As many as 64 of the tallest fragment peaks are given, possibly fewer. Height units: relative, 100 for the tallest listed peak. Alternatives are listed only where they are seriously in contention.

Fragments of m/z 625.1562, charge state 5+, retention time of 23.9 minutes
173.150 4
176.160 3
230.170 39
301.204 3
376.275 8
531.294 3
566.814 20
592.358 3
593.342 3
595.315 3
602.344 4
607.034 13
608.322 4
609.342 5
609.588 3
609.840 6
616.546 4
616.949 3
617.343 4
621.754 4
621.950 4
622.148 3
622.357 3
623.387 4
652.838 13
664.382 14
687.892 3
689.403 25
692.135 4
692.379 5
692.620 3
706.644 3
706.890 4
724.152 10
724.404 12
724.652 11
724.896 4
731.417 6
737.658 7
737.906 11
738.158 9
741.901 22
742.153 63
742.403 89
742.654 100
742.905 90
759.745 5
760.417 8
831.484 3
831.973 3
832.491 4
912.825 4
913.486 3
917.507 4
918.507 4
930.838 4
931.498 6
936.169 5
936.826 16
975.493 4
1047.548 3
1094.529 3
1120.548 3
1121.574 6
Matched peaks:
| m/z | ion |
|---|---|
| 376.275 | y1 |
| 592.358 | y3 |
| 689.403 | y4 |
| 623.387 | y7 2+ |
| 687.892 | y8 2+ |
| 731.417 | y9 2+ |
| 607.034 | y10 3+ |
| 664.382 | y12 3+ |
| 301.204 | b1 |
| 531.294 | b3 |
| 621.754 | precursor-NH3 5+ |
| 230.170 | cleaved tag |
| 621.950 | precursor-NH3 5+ iso1 |
| 622.148 | precursor-NH3 5+ iso2 |
Proposed sequence: (+229.16)-ATEK(+229.16)ENGDK(+229.16)SEAQK(+229.16)PSEK(+229.16)
ID confidence: 0.90
Next best: none in contention
Theoretical neutral mass: 3120.7641 Da
Share of listed intensity explained: 18%
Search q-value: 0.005

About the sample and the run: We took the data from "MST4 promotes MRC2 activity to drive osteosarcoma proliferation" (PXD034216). The analysed material came from Homo sapiens. The sample: strain: SaOS-2; material: osteosarcoma cells; tmt mix: MST4 overexpression and empty vector control, three replicates each. The protease used was trypsin. Acquisition: HCD on Orbitrap Fusion.